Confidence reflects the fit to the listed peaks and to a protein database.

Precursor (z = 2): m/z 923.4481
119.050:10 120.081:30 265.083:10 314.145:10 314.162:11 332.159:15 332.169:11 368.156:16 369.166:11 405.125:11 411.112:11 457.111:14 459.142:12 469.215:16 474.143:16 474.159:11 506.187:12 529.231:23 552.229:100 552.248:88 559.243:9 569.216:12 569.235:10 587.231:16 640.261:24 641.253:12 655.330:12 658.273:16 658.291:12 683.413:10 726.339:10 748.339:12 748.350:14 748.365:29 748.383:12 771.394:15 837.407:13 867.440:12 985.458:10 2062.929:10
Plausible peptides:
1) EDDNIAIIDVPVPSFSD (confidence 0.90)
Formula: C81H124N18O31; Monoisotopic mass: 1844.8680 Da; Precursor mass error: +7.4 ppm; Bonds covered: 5 of 16; Source protein: Integral membrane protein 2A (ITM2A, O43736); Precursor neutral mass: 1844.882 Da
Ion assignments:
552.229	y5
748.350	y7
474.143	b4
587.231	b5
658.273	b6
457.111	b4-NH3
569.216	b5-H2O
640.261	b6-H2O
641.253	b6-NH3
559.243	a5
314.145	internal PSF-H2O
332.159	internal PSF
120.081	F immonium

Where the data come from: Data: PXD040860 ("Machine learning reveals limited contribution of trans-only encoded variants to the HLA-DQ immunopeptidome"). Taxon: Homo sapiens. The sample: run type: fraction series; strain: IHW09063; material: HLA-homozygous B lymphoblastoid cells; medium: RPMI with 15% fetal bovine serum and sodium pyruvate; extract: HLA-DQ-bound peptides (SPVL3 antibody affinity eluate); fraction: RP-HPLC fraction 25. Enzyme field: none; sample not digested. Tandem mass spectra were obtained on TripleTOF 5600.